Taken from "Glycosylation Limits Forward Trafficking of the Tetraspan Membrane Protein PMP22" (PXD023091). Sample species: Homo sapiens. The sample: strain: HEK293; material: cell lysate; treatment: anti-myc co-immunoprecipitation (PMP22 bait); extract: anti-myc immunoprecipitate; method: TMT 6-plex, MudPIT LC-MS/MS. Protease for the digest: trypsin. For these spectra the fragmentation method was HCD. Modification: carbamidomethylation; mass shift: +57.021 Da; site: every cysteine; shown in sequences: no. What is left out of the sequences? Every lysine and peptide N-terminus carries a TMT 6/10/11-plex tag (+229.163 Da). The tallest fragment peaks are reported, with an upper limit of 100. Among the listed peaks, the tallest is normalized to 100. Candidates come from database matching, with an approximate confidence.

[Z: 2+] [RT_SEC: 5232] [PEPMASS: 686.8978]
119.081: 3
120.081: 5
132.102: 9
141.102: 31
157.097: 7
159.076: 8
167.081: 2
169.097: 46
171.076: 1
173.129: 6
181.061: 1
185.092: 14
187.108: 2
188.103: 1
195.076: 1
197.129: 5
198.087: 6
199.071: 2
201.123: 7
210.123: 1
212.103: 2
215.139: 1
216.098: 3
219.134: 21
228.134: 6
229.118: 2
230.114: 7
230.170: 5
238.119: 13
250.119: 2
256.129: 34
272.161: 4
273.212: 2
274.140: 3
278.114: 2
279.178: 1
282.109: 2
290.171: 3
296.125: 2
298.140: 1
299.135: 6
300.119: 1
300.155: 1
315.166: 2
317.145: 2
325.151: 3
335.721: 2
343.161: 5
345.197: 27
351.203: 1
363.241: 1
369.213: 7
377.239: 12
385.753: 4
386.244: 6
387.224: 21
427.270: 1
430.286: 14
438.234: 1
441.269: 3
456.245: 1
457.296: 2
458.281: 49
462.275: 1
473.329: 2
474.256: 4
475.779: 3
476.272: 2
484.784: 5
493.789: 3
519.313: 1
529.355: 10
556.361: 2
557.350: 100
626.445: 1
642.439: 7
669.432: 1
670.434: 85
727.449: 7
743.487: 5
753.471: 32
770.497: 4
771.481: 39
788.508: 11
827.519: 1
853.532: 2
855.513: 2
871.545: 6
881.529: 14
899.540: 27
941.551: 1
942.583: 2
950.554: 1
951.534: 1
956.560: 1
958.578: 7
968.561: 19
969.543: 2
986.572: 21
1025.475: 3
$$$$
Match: DIVLTQSPASL
Confidence in the match: 99%
Mods: only the fixed ones
Formula: C58[13C]4H106N13[15N]O20
Mass error: -0.1 ppm
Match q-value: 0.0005
Order not fixed by the main ion series: none
Fragment assignments: y1 (132.102), int(PA-CO) (141.102), int(SP-CO) (157.097), int(AS) (159.076), int(SP-H2O) (167.081), int(PA) (169.097), int(SP) (185.092), int(QS-CO) (188.103), int(LT-H2O) (197.129), int(QS-H2O) (198.087), y2-H2O (201.123), int(TQ-H2O) (212.103), int(LT) (215.139), int(QS) (216.098), y2 (219.134), int(TQ) (230.114), intact tag (230.170), int(SPA-H2O) (238.119), int(SPA) (256.129), y3-H2O (272.161), y3 (290.171), int(TQS-H2O) (299.135), int(TQS) (317.145), int(SPAS) (343.161), b1 (345.197), y4-H2O (369.213), y4 (387.224), a2 (430.286), y5-H2O (456.245), b2 (458.281), y5 (474.256), a3 (529.355), b3 (557.350), a4 (642.439), b4 (670.434), a5 (743.487), b5-H2O (753.471), b5 (771.481), a6 (871.545), b6-H2O (881.529), b6 (899.540), a7 (958.578), b7-H2O (968.561), b7-NH3 (969.543), b7 (986.572)